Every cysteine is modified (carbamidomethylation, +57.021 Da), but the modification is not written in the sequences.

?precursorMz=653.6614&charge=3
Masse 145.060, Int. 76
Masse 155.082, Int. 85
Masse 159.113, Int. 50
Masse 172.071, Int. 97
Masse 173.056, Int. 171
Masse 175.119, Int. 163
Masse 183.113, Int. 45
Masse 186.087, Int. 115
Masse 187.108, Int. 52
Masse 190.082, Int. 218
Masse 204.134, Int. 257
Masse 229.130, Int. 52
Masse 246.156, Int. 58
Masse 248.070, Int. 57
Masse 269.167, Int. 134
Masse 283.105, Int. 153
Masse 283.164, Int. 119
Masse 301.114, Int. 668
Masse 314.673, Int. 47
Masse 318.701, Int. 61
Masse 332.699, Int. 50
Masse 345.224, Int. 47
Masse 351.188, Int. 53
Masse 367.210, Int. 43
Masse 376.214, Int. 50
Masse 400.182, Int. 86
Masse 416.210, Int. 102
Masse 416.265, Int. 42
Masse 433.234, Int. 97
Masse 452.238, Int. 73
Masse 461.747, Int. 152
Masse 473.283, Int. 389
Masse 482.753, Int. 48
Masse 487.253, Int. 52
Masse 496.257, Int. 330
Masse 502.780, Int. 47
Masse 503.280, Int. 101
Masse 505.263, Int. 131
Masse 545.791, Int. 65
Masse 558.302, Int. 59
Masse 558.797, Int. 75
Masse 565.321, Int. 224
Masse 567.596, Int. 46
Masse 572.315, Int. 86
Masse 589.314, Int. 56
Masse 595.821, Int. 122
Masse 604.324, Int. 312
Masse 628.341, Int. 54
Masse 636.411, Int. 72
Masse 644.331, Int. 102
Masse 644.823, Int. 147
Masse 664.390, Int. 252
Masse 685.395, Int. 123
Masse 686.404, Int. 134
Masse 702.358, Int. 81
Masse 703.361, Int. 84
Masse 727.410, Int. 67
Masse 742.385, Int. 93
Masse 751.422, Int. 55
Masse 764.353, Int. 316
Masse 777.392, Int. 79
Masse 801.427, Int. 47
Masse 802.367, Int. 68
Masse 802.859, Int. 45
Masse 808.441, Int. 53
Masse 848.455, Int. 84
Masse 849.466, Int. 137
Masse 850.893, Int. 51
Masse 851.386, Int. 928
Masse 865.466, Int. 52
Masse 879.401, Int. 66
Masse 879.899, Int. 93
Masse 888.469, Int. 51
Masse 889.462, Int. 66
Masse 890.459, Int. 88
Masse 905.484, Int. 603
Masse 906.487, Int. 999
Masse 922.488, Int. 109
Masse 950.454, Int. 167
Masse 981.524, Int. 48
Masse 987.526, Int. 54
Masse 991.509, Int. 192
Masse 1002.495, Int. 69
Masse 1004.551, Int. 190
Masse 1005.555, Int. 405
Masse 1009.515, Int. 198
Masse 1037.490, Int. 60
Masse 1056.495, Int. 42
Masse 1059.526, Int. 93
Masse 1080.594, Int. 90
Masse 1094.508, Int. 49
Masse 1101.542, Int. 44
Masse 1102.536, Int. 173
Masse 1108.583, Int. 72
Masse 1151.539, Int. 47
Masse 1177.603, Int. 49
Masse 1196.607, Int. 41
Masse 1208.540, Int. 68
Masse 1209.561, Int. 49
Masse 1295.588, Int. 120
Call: RGHTLVSGGGSVSCMGAVAR, 0.99
Modifications: only the fixed ones | Chemical formula: C78H135N29O26S2 | Share of listed intensity explained: 44% | Taxon: Frankia alni | Measured neutral mass: 1957.962 Da | Order taken from the database: R1-H3
Peak identities:
y1 +R 175.119
y2 +A 246.156
y3 +V 345.224
y4 +A 416.265
y5 +G 473.283
y6 +M 604.324
y7 +C 764.353
y8 +S 851.386
y9 +V 950.454
y10 +S 1037.490
y11 +G 1094.508
y12 +G 1151.539
y13 +G 1208.540
y14 +S 1295.588
b3 +RGH 351.188
b4 +T 452.238
b5 +L 565.321
b5^2+ 283.164
b6 +V 664.390
b6^2+ 332.699
b7 +S 751.422
b7^2+ 376.214
b8 +G 808.441
b9 +G 865.466
b9^2+ 433.234
b10 +G 922.488
b10^2+ 461.747
b11 +S 1009.515
b11^2+ 505.263
b12 +V 1108.583
y2-NH3 229.130
b7-H2O^2+ 367.210
b11-H2O 991.509
b11-H2O^2+ 496.257
b12-H2O^2+ 545.791
b13-H2O 1177.603
b13-H2O^2+ 589.314
a11 981.524
a12 1080.594
internal-SG 145.060
internal-VS-CO 159.113
internal-GGG 172.071
internal-VS 187.108
internal-SC 248.070
Further peaks fit a co-eluting peptide: DGQVGYLRPDGK, 2+, precursor 652.83. Ions: b2 173.056, y2 204.134, b3 301.114, b4 400.182, y5 572.315, y6 685.395, y8 905.484, y9 1004.551

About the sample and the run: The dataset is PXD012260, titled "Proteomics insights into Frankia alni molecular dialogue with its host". Biological source: Frankia alni ACN14a. The sample: strain: ACN14a. Protein cleavage by trypsin. What were the spectra measured on? Q Exactive.